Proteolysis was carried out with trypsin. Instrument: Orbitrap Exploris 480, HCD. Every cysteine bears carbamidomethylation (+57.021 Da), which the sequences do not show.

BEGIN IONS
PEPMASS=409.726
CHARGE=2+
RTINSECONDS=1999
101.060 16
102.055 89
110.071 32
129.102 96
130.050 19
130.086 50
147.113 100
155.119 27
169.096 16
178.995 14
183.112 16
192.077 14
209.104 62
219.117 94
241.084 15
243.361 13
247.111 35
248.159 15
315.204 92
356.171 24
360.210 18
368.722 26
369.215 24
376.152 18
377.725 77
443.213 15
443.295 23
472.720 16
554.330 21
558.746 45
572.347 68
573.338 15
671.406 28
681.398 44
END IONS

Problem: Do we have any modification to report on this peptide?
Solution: Yes, modified as follows: oxidation on M1.

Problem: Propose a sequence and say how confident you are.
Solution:
  M[+15.9949]VEKPAK	99%

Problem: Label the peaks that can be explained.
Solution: 147.113 y1, 129.102 y1-H2O, 219.117 a2, 315.204 y3, 102.055 Imm-E, 377.725 precursor-CH4SO++, 572.347 y5, 130.086 y1-NH3, 247.111 b2, 671.406 y6, 443.295 y4, 554.330 y5-H2O, 376.152 b3, 169.096 internal PA, 183.112 b2-CH4SO